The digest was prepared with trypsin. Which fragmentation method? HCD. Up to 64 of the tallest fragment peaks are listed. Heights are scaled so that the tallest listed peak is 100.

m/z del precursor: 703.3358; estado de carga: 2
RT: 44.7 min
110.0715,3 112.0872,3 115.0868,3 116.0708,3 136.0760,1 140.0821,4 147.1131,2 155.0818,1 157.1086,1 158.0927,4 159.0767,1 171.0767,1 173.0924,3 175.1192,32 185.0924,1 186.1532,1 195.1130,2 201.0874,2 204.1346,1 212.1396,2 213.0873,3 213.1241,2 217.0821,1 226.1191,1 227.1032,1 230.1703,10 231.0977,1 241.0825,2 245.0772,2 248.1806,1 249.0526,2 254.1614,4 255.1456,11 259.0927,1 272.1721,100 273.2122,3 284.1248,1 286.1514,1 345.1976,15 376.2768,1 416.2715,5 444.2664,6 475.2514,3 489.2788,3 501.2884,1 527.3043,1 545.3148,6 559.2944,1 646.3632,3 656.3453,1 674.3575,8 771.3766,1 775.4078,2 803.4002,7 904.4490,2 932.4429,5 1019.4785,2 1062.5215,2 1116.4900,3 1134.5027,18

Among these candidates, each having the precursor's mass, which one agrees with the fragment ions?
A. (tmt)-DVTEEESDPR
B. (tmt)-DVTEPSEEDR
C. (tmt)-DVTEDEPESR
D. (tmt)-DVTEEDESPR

Answer: A
The b and y ions that match come to 10 for A, 5 for B, 5 for C and 8 for D.

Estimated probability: 99%
Fragment assignments: 175.1192 (y_1+) | 272.1721 (y_2+) | 345.1976 (b_1+) | 444.2664 (b_2+) | 545.3148 (b_3+) | 674.3575 (b_4+) | 803.4002 (b_5+) | 932.4429 (b_6+) | 1019.4785 (b_7+) | 1134.5027 (b_8+) | 157.1086 (y_1-H2O+) | 158.0927 (y_1-NH3+) | 254.1614 (y_2-H2O+) | 255.1456 (y_2-NH3+) | 527.3043 (b_3-H2O+) | 656.3453 (b_4-H2O+) | 1116.4900 (b_8-H2O+) | 416.2715 (a_2+) | 646.3632 (a_4+) | 775.4078 (a_5+) | 904.4490 (a_6+) | 185.0924 (int. DP-CO) | 213.0873 (int. DP) | 217.0821 (int. ES) | 231.0977 (int. TE) | 241.0825 (int. EE-H2O) | 259.0927 (int. EE) | 112.0872 (imm(R-NH3)) | 230.1703 (whole tag)